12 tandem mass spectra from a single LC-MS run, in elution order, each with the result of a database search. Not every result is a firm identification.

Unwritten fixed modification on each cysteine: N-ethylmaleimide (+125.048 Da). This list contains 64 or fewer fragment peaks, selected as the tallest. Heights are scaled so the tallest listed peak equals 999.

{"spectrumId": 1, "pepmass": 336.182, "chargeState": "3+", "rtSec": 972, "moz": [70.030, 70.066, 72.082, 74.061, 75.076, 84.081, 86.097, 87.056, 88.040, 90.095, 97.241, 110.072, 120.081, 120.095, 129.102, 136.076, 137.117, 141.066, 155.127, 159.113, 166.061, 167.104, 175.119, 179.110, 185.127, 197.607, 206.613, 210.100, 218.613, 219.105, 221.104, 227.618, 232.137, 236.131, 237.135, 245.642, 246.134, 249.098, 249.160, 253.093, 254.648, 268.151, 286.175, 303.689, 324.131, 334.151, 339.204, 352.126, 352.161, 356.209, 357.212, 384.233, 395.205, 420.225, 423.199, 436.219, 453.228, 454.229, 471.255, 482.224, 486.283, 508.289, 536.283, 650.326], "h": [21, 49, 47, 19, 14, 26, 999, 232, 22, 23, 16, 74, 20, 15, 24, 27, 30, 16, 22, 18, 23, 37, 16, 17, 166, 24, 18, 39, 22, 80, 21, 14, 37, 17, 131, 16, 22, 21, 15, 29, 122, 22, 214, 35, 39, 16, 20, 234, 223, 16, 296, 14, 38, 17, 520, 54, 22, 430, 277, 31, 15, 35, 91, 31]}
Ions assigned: {"y1+ +R(+10)": 185.127, "y2+ +T": 286.175, "y3+ +A": 357.212, "y3++": 179.110, "y4+ +N": 471.255, "y4++": 236.131, "b2+ +VH": 237.135, "b3+ +D": 352.161, "b4+ +A": 423.199, "b5+ +L": 536.283, "b6+ +N": 650.326, "y3-H2O+": 339.204, "y4-NH3++": 227.618, "b3-H2O+": 334.151, "a4+": 395.205, "a5+": 508.289, "internal HD": 253.093, "internal HDA": 324.131, "Imm-V": 72.082, "Imm-T": 74.061, "Imm-L/I": 86.097, "Imm-N": 87.056, "Imm-D": 88.040, "Imm-H": 110.072}
Best candidate: VHDALNATR(+10) (very high)
PTMs: a heavy SILAC label on R9; Chemical formula: C35[13C]6H69N11[15N]4O14; Calculated mass: 1005.5231 Da; Residues whose order the peaks leave open: V1-H2

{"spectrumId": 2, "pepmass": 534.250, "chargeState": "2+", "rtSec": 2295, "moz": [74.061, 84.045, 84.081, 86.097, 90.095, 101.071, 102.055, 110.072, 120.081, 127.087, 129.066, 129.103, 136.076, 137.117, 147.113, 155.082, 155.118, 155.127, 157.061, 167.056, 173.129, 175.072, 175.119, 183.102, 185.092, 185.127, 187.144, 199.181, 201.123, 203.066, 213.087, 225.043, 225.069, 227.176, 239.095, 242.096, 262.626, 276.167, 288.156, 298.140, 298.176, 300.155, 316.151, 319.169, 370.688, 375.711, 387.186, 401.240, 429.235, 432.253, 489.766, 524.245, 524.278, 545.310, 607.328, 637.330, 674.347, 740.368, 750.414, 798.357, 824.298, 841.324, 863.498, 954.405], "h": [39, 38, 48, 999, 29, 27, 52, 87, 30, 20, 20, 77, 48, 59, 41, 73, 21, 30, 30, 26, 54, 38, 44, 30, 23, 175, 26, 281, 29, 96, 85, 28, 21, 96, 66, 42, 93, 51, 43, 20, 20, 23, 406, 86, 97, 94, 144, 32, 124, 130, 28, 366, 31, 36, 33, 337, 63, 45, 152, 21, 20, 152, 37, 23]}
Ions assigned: {"y1+ +K(+8)": 155.127, "y6+": 841.324, "y7+ +I": 954.405, "b2+ +LI": 227.176, "y1-H2O+": 137.117, "y6-NH3+": 824.298, "a2+": 199.181, "Imm-L/I": 86.097}
Best candidate: LINDNCDK(+8) (low)

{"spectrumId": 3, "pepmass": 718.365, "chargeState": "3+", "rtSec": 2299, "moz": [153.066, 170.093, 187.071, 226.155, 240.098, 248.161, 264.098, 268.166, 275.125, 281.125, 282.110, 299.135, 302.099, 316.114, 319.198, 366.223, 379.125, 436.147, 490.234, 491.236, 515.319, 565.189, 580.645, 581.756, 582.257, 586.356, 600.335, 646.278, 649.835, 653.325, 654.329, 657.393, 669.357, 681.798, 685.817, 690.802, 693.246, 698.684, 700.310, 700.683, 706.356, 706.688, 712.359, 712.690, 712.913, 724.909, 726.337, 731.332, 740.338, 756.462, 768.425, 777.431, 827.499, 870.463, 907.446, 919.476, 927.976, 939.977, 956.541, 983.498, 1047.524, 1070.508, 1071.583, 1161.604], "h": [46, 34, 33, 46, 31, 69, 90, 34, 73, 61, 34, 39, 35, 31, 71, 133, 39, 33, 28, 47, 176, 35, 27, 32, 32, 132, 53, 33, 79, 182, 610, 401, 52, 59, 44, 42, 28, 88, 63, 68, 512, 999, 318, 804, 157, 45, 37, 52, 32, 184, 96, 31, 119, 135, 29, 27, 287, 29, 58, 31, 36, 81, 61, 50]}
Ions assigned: {"y2+ +TK": 248.161, "y3+ +A": 319.198, "y5+ +PV": 515.319, "y6+ +A": 586.356, "y7+ +A": 657.393, "y8+ +V": 756.462, "y9+ +A": 827.499, "y10+ +E": 956.541, "y12++ +KD": 600.335, "y14++ +PK": 712.913, "y15++ +E": 777.431, "y17++ +GE": 870.463, "y17+++": 580.645, "y18++ +D": 927.976, "b2+ +(ac)-QQ": 299.135, "y15-H2O++": 768.425, "y19-NH3++": 983.498, "b2-H2O+": 281.125, "b2-NH3+": 282.110, "b12-NH3++": 690.802, "b13-NH3++": 740.338, "precursor-H2O+++": 712.359, "precursor-NH3+++": 712.690, "internal GE": 187.071, "internal PK": 226.155, "internal APV": 268.166, "internal DGE": 302.099, "internal GEE": 316.114, "internal PKKDEA": 669.357}
Best candidate: (ac)-QQDGEEPKKDEAVAAPVATK (high)
PTMs: acetylation on the N-terminus; Chemical formula: C91H149N25O35; Calculated mass: 2152.0648 Da; Residues whose order the peaks leave open: Q1-Q2, G4-E5, P7-K8, K9-D10, P16-V17, T19-K20

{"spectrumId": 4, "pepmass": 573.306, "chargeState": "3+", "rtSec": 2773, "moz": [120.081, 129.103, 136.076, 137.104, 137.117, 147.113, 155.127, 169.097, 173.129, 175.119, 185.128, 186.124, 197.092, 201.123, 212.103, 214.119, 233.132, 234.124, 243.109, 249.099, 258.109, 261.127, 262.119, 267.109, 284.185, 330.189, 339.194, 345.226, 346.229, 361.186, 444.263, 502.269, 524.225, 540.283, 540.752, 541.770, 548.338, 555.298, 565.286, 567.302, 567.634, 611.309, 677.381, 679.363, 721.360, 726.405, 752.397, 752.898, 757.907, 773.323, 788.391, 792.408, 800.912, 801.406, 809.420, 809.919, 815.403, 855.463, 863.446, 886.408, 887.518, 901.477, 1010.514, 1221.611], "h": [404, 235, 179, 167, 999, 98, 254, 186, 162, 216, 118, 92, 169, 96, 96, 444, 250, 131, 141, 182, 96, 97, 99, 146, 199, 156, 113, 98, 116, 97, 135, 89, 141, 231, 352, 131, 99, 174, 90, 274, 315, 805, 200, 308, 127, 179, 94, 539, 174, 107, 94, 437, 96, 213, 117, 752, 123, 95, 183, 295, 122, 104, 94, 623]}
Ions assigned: {"y1+ +K(+8)": 155.127, "y4+ +K(+8)QE": 548.338, "y5+ +E": 677.381, "y5++": 339.194, "y6+ +D": 792.408, "y7+ +A": 863.446, "y8+ +F": 1010.514, "y10+ +PN": 1221.611, "y10++": 611.309, "y11++ +K(+8)": 679.363, "y12++ +F": 752.898, "y12+++": 502.269, "y13++ +N": 809.919, "y13+++": 540.283, "b2+ +VN": 214.119, "b3+ +F": 361.186, "b7+": 855.463, "y1-H2O+": 137.117, "y5-H2O++": 330.189, "y13-H2O++": 800.912, "y13-NH3++": 801.406, "b2-NH3+": 197.092, "a2+": 186.124, "precursor-H2O+++": 567.302, "precursor-NH3+++": 567.634, "internal PN": 212.103, "internal NF-CO": 234.124, "internal QE": 258.109, "internal NF": 262.119, "internal FK(+8)": 284.185, "Imm-F": 120.081}
Best candidate: VNFK(+8)PNFADEK(+8)QEK(+8) (very high)
PTMs: a heavy SILAC label on K4, a heavy SILAC label on K11 and a heavy SILAC label on K14; Chemical formula: C58[13C]18H116N14[15N]6O24; Calculated mass: 1716.8897 Da; Residues whose order the peaks leave open: P5-N6, K11-E13

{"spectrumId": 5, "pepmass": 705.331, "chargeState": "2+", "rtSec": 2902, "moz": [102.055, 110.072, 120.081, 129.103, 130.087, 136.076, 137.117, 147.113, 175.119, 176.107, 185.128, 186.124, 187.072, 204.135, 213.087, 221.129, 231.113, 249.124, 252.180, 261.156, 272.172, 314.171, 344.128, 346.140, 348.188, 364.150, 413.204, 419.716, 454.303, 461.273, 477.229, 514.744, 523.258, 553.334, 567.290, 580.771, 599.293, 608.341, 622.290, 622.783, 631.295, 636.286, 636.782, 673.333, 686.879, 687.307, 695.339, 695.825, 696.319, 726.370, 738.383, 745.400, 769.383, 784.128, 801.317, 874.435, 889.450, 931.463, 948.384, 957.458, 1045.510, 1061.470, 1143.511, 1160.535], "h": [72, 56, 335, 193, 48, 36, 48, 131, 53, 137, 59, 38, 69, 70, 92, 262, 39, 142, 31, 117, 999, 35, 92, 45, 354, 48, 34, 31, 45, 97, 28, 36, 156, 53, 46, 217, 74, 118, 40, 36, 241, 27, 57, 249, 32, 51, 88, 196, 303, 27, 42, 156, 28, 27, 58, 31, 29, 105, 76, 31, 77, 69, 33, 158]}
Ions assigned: {"y1+ +K": 147.113, "y2+ +G": 204.135, "y3+ +G": 261.156, "y4+ +S": 348.188, "y5+ +I": 461.273, "y6+ +F": 608.341, "y7+ +H": 745.400, "y8+ +E": 874.435, "y9+ +G": 931.463, "y10+ +N": 1045.510, "y10++": 523.258, "y11+ +D": 1160.535, "y11++": 580.771, "y12++ +T": 631.295, "b2+ +FT": 249.124, "b3+ +D": 364.150, "b7+": 801.317, "b8+ +F": 948.384, "b9+ +I": 1061.470, "y1-H2O+": 129.103, "y1-NH3+": 130.087, "y2-H2O+": 186.124, "y10-NH3++": 514.744, "y11-NH3+": 1143.511, "y12-H2O++": 622.290, "y12-NH3++": 622.783, "b2-H2O+": 231.113, "b3-H2O+": 346.140, "a2+": 221.129, "precursor-H2O++": 695.825, "precursor-NH3++": 696.319, "internal GE": 187.072, "Imm-E": 102.055, "Imm-H": 110.072, "Imm-F": 120.081}
Best candidate: FTDNGEHFISGGK via the M+1 peak (very high)
PTMs: none; Chemical formula: C62H89N17O21; Calculated mass: 1407.6419 Da; Residues whose order the peaks leave open: none

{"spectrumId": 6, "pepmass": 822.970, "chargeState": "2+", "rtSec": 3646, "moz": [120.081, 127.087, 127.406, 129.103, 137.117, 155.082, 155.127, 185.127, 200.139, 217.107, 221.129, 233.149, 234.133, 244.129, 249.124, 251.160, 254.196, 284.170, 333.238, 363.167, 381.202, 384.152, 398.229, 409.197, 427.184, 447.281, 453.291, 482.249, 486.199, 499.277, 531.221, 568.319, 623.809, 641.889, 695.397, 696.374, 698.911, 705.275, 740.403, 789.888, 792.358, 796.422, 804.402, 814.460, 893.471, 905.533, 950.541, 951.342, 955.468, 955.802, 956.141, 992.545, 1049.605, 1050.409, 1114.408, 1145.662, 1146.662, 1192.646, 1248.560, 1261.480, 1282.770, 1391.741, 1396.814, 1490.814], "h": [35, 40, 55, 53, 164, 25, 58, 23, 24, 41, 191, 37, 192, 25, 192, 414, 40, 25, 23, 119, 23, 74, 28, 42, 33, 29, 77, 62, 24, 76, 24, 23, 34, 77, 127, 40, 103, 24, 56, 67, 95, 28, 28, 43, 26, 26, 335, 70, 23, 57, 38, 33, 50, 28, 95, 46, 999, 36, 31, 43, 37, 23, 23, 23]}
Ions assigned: {"y1+ +K(+8)": 155.127, "y2+ +V": 254.196, "y4+ +QA": 453.291, "y5+ +D": 568.319, "y7+ +TA": 740.403, "y9+ +PI": 950.541, "y10+ +V": 1049.605, "y11+ +P": 1146.662, "y12+ +K(+8)": 1282.770, "y12++": 641.889, "y13+ +N": 1396.814, "y13++": 698.911, "b2+ +TF": 249.124, "b3+ +N": 363.167, "b4+ +K(+8)": 499.277, "b6+ +PV": 695.397, "b8+ +PI": 905.533, "b11+ +TAD": 1192.646, "b13+ +QA": 1391.741, "b13++": 696.374, "b14+ +V": 1490.814, "y1-H2O+": 137.117, "b4-NH3+": 482.249, "a2+": 221.129, "precursor-NH3++": 814.460, "internal NK(+8)": 251.160, "internal K(+8)PV": 333.238, "internal FNK(+8)": 398.229, "internal NK(+8)PV": 447.281, "Imm-F": 120.081}
Best candidate: TFNK(+8)PVPITADQAVK(+8) (very high)
PTMs: a heavy SILAC label on K4 and a heavy SILAC label on K15; Chemical formula: C62[13C]12H121N15[15N]4O22; Calculated mass: 1643.9218 Da; Residues whose order the peaks leave open: T1-F2, P7-I8, T9-A10, Q12-A13

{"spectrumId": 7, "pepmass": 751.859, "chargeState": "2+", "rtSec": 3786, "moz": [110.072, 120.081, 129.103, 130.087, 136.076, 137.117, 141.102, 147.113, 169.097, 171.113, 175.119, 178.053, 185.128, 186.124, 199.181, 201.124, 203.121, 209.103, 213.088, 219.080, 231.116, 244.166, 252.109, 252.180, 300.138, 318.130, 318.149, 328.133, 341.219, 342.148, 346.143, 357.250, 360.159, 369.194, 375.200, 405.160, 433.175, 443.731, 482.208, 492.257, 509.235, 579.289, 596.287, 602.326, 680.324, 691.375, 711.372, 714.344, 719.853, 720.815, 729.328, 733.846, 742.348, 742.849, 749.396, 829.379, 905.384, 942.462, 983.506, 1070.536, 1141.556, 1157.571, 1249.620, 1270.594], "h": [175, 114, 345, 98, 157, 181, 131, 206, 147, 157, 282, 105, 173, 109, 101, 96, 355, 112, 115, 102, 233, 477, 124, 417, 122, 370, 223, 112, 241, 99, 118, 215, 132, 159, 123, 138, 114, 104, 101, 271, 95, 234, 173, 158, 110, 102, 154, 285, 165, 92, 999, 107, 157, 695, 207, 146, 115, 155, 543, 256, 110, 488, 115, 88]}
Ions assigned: {"y1+ +K": 147.113, "y2+ +P": 244.166, "y3+ +P": 341.219, "y6+ +PM(ox)E": 714.344, "y7+ +D": 829.379, "y8+ +L": 942.462, "y10+ +AQ": 1141.556, "y11+ +E": 1270.594, "b2+ +MV": 231.116, "b3+ +E": 360.159, "y1-H2O+": 129.103, "y1-NH3+": 130.087, "b3-H2O+": 342.148, "a2+": 203.121, "precursor-NH3++": 742.348, "precursor-NH3++ isotope": 742.849}
Best candidate: MVEAQLDPM(ox)EPPK via the M+2 peak (very high)
PTMs: oxidation on M9; Chemical formula: C64H105N15O22S2; Calculated mass: 1499.7000 Da; Residues whose order the peaks leave open: M1-V2, A4-Q5, P8-E10

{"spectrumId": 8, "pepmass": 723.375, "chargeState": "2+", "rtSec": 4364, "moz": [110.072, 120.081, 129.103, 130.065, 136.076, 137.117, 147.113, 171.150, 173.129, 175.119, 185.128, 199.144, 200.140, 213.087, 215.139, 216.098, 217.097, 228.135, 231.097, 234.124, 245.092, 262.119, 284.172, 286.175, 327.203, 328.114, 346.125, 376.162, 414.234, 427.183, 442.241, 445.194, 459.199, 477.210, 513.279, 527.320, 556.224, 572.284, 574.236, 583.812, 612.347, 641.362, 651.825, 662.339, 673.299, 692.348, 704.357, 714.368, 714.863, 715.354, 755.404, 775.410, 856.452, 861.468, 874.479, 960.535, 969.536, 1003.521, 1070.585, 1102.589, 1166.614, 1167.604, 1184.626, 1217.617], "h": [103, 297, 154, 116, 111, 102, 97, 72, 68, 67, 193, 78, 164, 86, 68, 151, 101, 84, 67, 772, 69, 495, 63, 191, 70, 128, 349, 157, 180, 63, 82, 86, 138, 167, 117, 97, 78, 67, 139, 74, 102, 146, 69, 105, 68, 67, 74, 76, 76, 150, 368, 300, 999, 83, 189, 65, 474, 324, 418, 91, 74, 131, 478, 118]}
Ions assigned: {"y1+ +R(+10)": 185.128, "y2+ +T": 286.175, "y3+ +Q": 414.234, "y4+ +L": 527.320, "y5+ +N": 641.362, "y6+ +N": 755.404, "y7+ +T": 856.452, "y8+ +L": 969.536, "y9+ +T": 1070.585, "y10+ +N": 1184.626, "b2+ +NF": 262.119, "b3+ +N": 376.162, "b4+ +T": 477.210, "y10-H2O+": 1166.614, "y10-NH3+": 1167.604, "y10-H2O++": 583.812, "b2-NH3+": 245.092, "b4-H2O+": 459.199, "b5-H2O+": 572.284, "a2+": 234.124, "precursor-H2O++": 714.368, "precursor-NH3++": 714.863, "internal NL-CO": 200.140, "internal TL": 215.139, "internal NT": 216.098, "internal NL": 228.135, "Imm-F": 120.081}
Best candidate: NFNTLTNNLQTR(+10) (very high)
PTMs: a heavy SILAC label on R12; Chemical formula: C54[13C]6H98N16[15N]4O21; Calculated mass: 1444.7298 Da; Residues whose order the peaks leave open: N1-F2

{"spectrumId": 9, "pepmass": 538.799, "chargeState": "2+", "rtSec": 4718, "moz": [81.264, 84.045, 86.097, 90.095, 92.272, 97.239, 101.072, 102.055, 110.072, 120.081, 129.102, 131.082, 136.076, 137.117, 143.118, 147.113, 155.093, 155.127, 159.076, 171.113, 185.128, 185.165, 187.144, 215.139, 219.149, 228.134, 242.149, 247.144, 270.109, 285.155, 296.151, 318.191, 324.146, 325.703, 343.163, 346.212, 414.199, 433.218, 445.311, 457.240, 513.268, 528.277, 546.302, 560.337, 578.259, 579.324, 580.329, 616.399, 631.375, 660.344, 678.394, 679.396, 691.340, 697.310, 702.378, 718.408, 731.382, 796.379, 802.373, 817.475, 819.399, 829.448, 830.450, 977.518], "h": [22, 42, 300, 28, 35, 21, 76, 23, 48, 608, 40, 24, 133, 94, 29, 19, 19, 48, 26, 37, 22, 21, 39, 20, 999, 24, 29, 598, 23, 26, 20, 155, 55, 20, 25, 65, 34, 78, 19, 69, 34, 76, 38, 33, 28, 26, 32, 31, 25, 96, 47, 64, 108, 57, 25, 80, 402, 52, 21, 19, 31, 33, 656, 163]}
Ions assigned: {"y1+ +K(+8)": 155.127, "y2+ +Y": 318.191, "y3+ +D": 433.218, "y4+ +L": 546.302, "y5+ +N": 660.344, "y6+ +A": 731.382, "y7+ +V": 830.450, "y8+ +F": 977.518, "b2+ +VF": 247.144, "b3+ +V": 346.212, "y1-H2O+": 137.117, "a2+": 219.149, "internal VA-CO": 143.118, "internal VA": 171.113, "internal NL": 228.134, "internal VAN": 285.155, "internal NLD": 343.163, "internal ANLD": 414.199, "Imm-L/I": 86.097, "Imm-F": 120.081, "Imm-Y": 136.076}
Best candidate: VFVANLDYK(+8) (very high)
PTMs: a heavy SILAC label on K9; Chemical formula: C45[13C]6H77N9[15N]2O14; Calculated mass: 1075.5793 Da; Residues whose order the peaks leave open: none

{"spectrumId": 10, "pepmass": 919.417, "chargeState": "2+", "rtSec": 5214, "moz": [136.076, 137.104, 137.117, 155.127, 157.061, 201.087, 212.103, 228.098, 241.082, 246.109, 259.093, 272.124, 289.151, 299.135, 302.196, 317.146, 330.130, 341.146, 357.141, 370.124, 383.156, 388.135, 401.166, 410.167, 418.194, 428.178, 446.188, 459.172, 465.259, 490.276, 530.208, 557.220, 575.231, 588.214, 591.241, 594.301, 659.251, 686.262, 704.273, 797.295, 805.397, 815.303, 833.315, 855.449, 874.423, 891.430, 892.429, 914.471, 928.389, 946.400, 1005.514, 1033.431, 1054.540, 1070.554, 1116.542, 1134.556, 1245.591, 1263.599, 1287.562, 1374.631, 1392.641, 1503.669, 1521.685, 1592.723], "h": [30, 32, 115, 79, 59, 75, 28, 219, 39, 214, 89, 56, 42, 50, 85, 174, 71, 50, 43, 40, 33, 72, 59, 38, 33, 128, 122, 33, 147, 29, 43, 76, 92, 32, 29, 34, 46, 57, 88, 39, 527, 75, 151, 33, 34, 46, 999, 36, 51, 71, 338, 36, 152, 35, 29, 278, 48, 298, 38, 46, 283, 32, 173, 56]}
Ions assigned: {"y1+ +K(+8)": 155.127, "y2+ +F": 302.196, "y3+ +Y": 465.259, "y4+ +E": 594.301, "y6+ +PN": 805.397, "y7+ +S": 892.429, "y8+ +I": 1005.514, "y9+ +E": 1134.556, "y10+ +E": 1263.599, "y11+ +E": 1392.641, "y12+ +E": 1521.685, "y13+ +A": 1592.723, "b3+ +SSA": 246.109, "b4+ +A": 317.146, "b5+ +E": 446.188, "b6+ +E": 575.231, "b7+ +E": 704.273, "b8+ +E": 833.315, "b9+ +I": 946.400, "b10+ +S": 1033.431, "y1-H2O+": 137.117, "y7-H2O+": 874.423, "y9-H2O+": 1116.542, "y10-H2O+": 1245.591, "y11-H2O+": 1374.631, "y12-H2O+": 1503.669, "b2-H2O+": 157.061, "b3-H2O+": 228.098, "b4-H2O+": 299.135, "b5-H2O+": 428.178, "b6-H2O+": 557.220, "b7-H2O+": 686.262, "b8-H2O+": 815.303, "b9-H2O+": 928.389, "a4+": 289.151, "a5+": 418.194, "internal AE": 201.087, "internal PN": 212.103, "internal EE-H2O": 241.082, "internal EE": 259.093, "internal AAE": 272.124, "internal AEE": 330.130, "internal PNE": 341.146, "internal EEE-H2O": 370.124, "internal EEE": 388.135, "internal AAEE": 401.166, "internal AEEE": 459.172, "Imm-Y": 136.076}
Best candidate: SSAAEEEEISPNEYFK(+8) (very high)
PTMs: a heavy SILAC label on K16; Chemical formula: C73[13C]6H116N16[15N]2O32; Calculated mass: 1836.8145 Da; Residues whose order the peaks leave open: S1-A3, P11-N12

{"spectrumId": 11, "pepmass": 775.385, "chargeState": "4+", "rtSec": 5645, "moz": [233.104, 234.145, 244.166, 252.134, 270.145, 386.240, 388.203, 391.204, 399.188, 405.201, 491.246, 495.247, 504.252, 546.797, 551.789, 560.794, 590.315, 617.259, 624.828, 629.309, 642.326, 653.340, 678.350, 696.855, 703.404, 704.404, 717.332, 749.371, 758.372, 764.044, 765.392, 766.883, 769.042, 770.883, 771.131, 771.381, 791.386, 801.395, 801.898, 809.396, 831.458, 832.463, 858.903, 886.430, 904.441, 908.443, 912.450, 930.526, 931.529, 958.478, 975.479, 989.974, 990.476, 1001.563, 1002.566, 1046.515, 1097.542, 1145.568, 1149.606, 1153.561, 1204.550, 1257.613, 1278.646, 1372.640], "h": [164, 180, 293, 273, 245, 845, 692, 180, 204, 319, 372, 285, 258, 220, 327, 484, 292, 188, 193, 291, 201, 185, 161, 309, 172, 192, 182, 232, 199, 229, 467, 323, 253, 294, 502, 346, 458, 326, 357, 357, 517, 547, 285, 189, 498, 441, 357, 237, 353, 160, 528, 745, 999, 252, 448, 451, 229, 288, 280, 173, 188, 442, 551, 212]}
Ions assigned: {"y4+": 386.240, "y6+ +YE": 678.350, "y7++ +P": 388.203, "y8+ +E": 904.441, "y9+ +A": 975.479, "y10+ +A": 1046.515, "y12+ +PN": 1257.613, "y12++": 629.309, "y13+ +D": 1372.640, "y15++ +TK": 801.395, "y16++ +D": 858.903, "y17++ +V": 908.443, "y18++ +Y": 989.974, "y21++ +PTI": 1145.568, "y21+++": 764.044, "b7+": 809.396, "b7++": 405.201, "b9++ +PT": 504.252, "b10++ +I": 560.794, "b11++ +Y": 642.326, "b13++ +VD": 749.371, "y7-NH3+": 758.372, "y8-H2O+": 886.430, "b2-H2O+": 233.104, "b7-H2O+": 791.386, "b9-NH3+": 990.476, "b9-H2O++": 495.247, "b10-H2O++": 551.789, "b16-H2O++": 912.450, "b21-H2O++": 1153.561, "precursor-H2O++++": 770.883, "precursor-NH3++++": 771.131, "precursor-NH3++++ isotope": 771.381, "y15++ isotope": 801.898}
Best candidate: (ac)-HAGKEPFPTIYVDTKDPNAAEPYEPAAK (low)

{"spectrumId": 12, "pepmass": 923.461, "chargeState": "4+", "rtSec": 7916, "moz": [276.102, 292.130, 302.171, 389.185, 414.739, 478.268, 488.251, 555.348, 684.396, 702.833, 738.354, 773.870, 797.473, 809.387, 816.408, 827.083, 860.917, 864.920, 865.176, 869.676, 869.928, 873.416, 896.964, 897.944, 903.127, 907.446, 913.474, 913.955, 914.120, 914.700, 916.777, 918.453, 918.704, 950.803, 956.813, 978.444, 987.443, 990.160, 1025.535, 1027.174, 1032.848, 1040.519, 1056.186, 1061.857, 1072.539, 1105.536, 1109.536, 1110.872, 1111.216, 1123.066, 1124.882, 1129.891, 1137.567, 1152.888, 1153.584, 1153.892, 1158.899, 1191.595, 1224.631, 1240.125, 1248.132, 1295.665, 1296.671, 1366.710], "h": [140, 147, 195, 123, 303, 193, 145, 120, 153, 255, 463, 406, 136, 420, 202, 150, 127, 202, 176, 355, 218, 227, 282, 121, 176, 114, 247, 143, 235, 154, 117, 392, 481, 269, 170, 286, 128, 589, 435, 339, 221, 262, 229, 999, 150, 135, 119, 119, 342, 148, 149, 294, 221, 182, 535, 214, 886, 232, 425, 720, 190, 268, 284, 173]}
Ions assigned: {"y7++": 414.739, "y18++": 1072.539, "y19++ +T": 1123.066, "y20++ +H": 1191.595, "y21++ +P": 1240.125, "y21+++": 827.083, "y22++ +L": 1296.671, "y25+++ +TQM(ox)": 990.160, "y26+++ +Q": 1032.848, "y27+++ +S": 1061.857, "y28+++ +F": 1110.872, "y29+++ +G": 1129.891, "y30+++ +S": 1158.899, "b3+ +TLS": 302.171, "b5-H2O+": 488.251, "precursor-H2O++++": 918.453, "precursor-NH3++++": 918.704, "internal QM(ox)": 276.102, "internal SGF": 292.130, "internal QM(ox)L": 389.185, "y28+++ isotope": 1111.216}
Best candidate: TLSGFSQTQM(ox)LPHTGYVYYSQIVQDTAPDLRR via the M+2 peak (high)
PTMs: oxidation on M10; Chemical formula: C163H250N44O52S; Calculated mass: 3687.7991 Da; Residues whose order the peaks leave open: T1-L2, T8-M10, G15-D25, T26-R32

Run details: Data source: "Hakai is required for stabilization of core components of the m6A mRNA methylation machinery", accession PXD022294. organism=Drosophila melanogaster. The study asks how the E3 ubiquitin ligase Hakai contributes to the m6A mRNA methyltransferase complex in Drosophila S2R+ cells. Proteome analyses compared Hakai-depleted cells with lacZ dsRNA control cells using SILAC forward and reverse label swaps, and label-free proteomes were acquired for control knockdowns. Sample conditions: strain: S2R+; material: cells; silac mix: Hakai knockdown (heavy) vs lacZ control knockdown (light), forward. The digesting enzyme was trypsin. Setup: Q Exactive Plus, HCD.